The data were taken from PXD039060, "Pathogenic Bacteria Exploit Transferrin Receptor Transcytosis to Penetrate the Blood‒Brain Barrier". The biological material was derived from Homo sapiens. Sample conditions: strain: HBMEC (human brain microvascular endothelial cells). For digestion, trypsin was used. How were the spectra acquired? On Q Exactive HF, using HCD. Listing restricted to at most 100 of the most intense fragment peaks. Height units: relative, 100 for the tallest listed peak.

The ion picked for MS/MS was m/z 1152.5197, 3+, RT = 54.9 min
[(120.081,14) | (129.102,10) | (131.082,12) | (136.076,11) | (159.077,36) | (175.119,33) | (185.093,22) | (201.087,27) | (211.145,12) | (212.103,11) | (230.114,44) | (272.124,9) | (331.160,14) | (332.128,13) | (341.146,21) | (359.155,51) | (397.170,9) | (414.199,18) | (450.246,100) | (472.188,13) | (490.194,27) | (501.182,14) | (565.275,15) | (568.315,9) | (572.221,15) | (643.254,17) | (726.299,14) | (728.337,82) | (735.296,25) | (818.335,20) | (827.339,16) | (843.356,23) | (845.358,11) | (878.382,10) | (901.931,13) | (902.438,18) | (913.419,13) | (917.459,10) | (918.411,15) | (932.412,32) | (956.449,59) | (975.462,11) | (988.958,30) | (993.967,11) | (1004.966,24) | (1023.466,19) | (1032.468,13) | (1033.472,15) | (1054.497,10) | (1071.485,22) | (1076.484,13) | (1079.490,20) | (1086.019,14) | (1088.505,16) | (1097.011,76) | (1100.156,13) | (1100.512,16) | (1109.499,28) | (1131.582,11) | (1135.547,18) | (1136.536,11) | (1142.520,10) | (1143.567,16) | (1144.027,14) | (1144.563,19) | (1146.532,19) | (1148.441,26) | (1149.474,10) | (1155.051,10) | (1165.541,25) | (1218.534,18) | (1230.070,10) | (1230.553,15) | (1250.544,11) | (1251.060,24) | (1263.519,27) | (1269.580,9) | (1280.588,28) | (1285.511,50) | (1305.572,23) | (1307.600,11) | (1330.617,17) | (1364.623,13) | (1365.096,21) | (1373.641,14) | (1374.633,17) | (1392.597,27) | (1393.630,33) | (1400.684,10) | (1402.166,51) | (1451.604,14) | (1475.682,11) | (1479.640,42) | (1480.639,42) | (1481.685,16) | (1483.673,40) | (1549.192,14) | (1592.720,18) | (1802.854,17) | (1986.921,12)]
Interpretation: SAAEMYGSVTEHPSPSPLLSSSFDLDYDFQR with a sodium ion in place of a proton (+21.982 Da); the site is not settled
Assignment confidence: 90%
Source protein: Heterogeneous nuclear ribonucleoproteins C1/C2 (HNRNPC, P07910)
Protein positions: 100-130
Measured neutral mass: 3454.537 Da
Annotation: 120.08 (imm F), 131.08 (a2), 136.08 (imm Y), 159.08 (b2), 175.12 (y1), 185.09 (internal PS), 201.09 (internal AE), 211.15 (internal PL), 212.10 (b3-H2O), 230.11 (b3), 272.12 (internal AAE), 331.16 (a4), 332.13 (internal AEM), 341.15 (b4-H2O), 359.16 (b4), 450.25 (y3), 472.19 (b5-H2O), 490.19 (b5), 565.28 (y4), 643.25 (b12^2), 726.30 (b14-H2O^2), 728.34 (y5), 735.30 (b14^2), 818.34 (b16-H2O^2), 827.34 (b16^2), 843.36 (y6), 878.38 (b9-H2O), 901.93 (y15^2), 902.44 (y15^2+i), 932.41 (b18^2), 956.45 (y7), 988.96 (b19^2), 993.97 (y17^2), 1023.47 (b20-H2O^2), 1032.47 (b20^2), 1071.49 (y8), 1086.02 (y19^2), 1146.53 (precursor-H2O^3), 1148.44 (b11), 1218.53 (y9), 1230.07 (y21^2), 1250.54 (b24^2), 1280.59 (y22^2), 1285.51 (b12), 1305.57 (y10), 1364.62 (b26^2), 1365.10 (y24-NH3^2), 1373.64 (y24^2), 1392.60 (y11), 1393.63 (y25-NH3^2), 1402.17 (y25^2), 1451.60 (b14-H2O), 1479.64 (y12), 1480.64 (y12+i), 1483.67 (y26^2), 1549.19 (y27^2), 1592.72 (y13), 1802.85 (y15), 1986.92 (y17)